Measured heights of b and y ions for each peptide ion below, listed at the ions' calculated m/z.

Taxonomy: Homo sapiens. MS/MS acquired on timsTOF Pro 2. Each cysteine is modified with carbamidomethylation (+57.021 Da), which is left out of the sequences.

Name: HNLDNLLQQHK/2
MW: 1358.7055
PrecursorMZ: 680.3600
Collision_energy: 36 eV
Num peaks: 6
252.109 71 b2
365.193 100 b3
653.373 83 y5
880.500 34 y7
995.527 71 y8
1076.548 43 b9

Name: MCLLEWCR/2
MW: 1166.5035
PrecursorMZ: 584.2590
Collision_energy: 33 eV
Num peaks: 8
292.078 81 b2
335.150 29 y2
405.162 19 b3
521.229 41 y3
650.271 86 y4
763.356 100 y5
876.440 13 y6
1036.470 3 y7

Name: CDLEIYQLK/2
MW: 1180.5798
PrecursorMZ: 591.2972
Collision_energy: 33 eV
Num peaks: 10
260.197 97 y2
276.065 54 b2
389.149 44 b3
518.192 53 b4
551.319 100 y4
631.276 73 b5
664.403 69 y5
793.445 64 y6
906.529 67 y7
1021.556 58 y8

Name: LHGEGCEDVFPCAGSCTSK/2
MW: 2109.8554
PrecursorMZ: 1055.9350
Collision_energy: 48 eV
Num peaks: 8
437.214 81 b4
654.266 84 b6
783.309 48 b7
870.344 100 y8
898.336 81 b8
967.397 38 y9
997.404 19 b9
1114.466 37 y10

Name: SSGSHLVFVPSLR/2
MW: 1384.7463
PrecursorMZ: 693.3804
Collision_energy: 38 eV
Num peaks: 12
288.203 26 y2
456.184 46 b5
472.288 79 y4
569.268 74 b6
571.356 48 y5
668.336 61 b7
718.425 41 y6
815.405 39 b8
817.493 88 y7
914.473 34 b9
930.577 100 y8
1011.526 52 b10

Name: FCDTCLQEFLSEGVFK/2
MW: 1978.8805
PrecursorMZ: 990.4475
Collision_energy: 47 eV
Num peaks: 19
294.181 100 y2
308.106 38 b2
393.250 77 y3
423.133 89 b3
450.271 46 y4
524.181 80 b4
579.314 55 y5
666.346 57 y6
684.212 36 b5
779.430 42 y7
797.296 57 b6
925.354 65 b7
926.498 50 y8
1054.397 36 b8
1055.541 83 y9
1183.599 42 y10
1201.465 44 b9
1296.683 38 y11
1686.714 33 b14

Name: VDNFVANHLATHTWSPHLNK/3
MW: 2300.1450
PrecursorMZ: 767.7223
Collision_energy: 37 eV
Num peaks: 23
261.156 41 y2
329.146 40 b3
374.240 38 y3
449.214 62 b8 2+
476.214 100 b4
560.288 23 y9 2+
608.352 40 y5
646.320 49 b6
646.331 62 y11 2+
660.328 39 b12 2+
695.383 42 y6
710.852 34 b13 2+
760.362 10 b7
828.424 19 y14 2+
863.942 42 y15 2+
881.463 53 y7
897.421 30 b8
913.476 56 y16 2+
964.464 37 b17 2+
982.510 35 y8
987.011 41 y17 2+
1044.032 43 y18 2+
1291.654 11 y11

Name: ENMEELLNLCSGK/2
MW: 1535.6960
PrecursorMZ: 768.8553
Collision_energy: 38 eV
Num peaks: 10
375.133 63 b3
451.197 63 y4
504.176 100 b4
564.281 92 y5
678.324 61 y6
746.303 73 b6
791.408 94 y7
904.492 45 y8
1033.535 68 y9
1162.577 78 y10

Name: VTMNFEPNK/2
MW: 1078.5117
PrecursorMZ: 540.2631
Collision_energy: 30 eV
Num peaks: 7
358.208 92 y3
487.251 100 y4
593.275 56 b5
634.320 63 y5
748.362 63 y6
879.403 36 y7
980.451 53 y8

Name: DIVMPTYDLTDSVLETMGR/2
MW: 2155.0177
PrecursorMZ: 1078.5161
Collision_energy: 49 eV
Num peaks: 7
328.187 30 b3
593.271 100 y5
706.355 40 y6
805.424 33 y7
1108.530 47 y10
1149.550 51 b10
1336.641 57 y12

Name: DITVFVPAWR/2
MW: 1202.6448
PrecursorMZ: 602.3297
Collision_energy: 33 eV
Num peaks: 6
429.234 50 b4
529.288 61 y4
628.357 10 y5
775.425 100 y6
874.493 26 y7
975.541 49 y8

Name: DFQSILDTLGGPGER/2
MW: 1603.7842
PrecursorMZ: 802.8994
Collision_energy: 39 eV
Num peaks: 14
391.161 34 b3
478.193 59 b4
515.257 33 y5
572.279 66 y6
685.363 43 y7
704.361 31 b6
786.410 34 y8
819.388 43 b7
901.437 100 y9
1014.521 62 y10
1127.605 27 y11
1147.563 31 b11
1214.638 9 y12
1301.637 23 b13